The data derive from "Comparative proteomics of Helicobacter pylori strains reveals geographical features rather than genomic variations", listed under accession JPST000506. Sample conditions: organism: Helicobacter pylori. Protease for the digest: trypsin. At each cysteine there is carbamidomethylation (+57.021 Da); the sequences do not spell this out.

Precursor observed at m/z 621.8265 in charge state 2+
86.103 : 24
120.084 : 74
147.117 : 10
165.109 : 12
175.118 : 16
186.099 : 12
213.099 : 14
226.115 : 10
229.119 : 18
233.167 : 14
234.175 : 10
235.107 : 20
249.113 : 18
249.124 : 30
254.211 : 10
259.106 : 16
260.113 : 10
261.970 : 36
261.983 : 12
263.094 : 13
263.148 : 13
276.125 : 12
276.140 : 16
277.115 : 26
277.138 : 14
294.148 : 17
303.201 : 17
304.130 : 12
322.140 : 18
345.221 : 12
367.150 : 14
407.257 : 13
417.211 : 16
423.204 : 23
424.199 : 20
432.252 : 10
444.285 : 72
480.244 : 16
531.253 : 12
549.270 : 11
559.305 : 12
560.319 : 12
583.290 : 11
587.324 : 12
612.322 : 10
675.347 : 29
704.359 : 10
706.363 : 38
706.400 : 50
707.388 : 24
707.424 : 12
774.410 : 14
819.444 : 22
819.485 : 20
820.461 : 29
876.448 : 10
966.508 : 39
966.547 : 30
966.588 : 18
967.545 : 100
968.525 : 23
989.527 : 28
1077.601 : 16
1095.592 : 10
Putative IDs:
* FQFLFNTGLR (99%)
PTMs: none; Theoretical neutral mass: 1241.6557 Da; Mass error: -13.9 ppm; Backbone bonds with an ion: 7 of 9; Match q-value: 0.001; Observed mass: 1241.638 Da; Stretches of unproven order: N6-T7, G8-L9
Marked peaks: y1 (175.118) | b2-NH3 (259.106) | y3 (345.221) | b3 (423.204) | y5 (560.319) | y6 (707.388) | y7 (820.461) | y8 (967.545) | y9-H2O (1077.601) | y9 (1095.592)